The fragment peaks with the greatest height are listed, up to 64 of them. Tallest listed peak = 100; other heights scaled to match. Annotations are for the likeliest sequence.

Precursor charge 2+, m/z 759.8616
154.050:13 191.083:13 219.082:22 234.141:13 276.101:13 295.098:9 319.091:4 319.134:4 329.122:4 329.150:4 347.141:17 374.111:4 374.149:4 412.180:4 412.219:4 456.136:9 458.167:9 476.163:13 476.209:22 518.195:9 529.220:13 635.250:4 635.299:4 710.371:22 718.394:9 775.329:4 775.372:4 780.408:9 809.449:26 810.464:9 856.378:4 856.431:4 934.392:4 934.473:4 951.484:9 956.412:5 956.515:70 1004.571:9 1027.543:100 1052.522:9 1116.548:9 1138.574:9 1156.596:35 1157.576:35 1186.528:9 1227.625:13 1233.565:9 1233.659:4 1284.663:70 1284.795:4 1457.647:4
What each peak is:
ion	m/z
y9	1027.543
y12	1284.663
y8	956.515
y10	1156.596
y7	809.449
y6	710.371
y11	1227.625
y2	234.141
int M(ox)GA	276.101
y10-H2O	1138.574
Possible identities: {"SM(ox)GAEAFVDFLTSK": "99%"}
Modified residues: oxidation on M2
Molecular formula: C67H103N15O23S
Calculated mass: 1517.7072 Da
Precursor error: +1.0 ppm
Matched intensity: 51%
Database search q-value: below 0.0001
Precursor neutral mass: 1517.709 Da
Order not shown by the fragments: S1-M2, D9-T12, S13-K14

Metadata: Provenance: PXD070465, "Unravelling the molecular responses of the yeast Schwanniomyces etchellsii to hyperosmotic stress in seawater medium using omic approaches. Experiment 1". Recorded for this sample: organism: Schwanniomyces etchellsii; strain: CECT 11406; material: yeast cells. Protease for the digest: trypsin. MS used: TripleTOF 6600+.